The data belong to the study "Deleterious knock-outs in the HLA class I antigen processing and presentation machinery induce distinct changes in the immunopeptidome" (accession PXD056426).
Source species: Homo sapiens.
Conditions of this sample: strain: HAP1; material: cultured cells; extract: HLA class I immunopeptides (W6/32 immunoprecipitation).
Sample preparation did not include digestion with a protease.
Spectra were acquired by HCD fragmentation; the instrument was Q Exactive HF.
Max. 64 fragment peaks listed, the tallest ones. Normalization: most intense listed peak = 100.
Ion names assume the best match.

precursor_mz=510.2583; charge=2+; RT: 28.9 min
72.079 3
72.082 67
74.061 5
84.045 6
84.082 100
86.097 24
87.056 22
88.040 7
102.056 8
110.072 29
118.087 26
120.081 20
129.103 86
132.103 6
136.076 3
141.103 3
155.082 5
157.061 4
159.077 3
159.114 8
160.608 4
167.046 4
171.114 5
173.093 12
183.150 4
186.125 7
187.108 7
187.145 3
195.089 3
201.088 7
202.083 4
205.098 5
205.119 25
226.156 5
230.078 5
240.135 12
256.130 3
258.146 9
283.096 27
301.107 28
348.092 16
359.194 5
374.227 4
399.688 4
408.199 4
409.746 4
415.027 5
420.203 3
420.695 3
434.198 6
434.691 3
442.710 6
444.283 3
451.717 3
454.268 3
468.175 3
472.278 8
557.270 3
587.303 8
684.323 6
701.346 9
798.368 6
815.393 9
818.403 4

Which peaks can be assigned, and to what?
118.087  y(1) +V
205.119  y(2) +S
258.146  b(2) +KE
359.194  b(3) +T
472.278  b(4) +I
587.303  b(5) +D
701.346  b(6) +N
815.393  b(7) +N
408.199  b(7)^2
451.717  b(8)^2 +S
187.108  y(2)-H2O
240.135  b(2)-H2O
454.268  b(4)-H2O
684.323  b(6)-NH3
798.368  b(7)-NH3
399.688  b(7)-NH3^2
442.710  b(8)-H2O^2
444.283  a(4)
72.082  immonium V
74.061  immonium T
84.045  immonium E-H2O
84.082  immonium K-NH3
86.097  immonium L/I
87.056  immonium N
88.040  immonium D
102.056  immonium E

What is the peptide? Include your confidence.
KETIDNNSV
Probability correct: 0.99

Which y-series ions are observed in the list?
y1 and y2.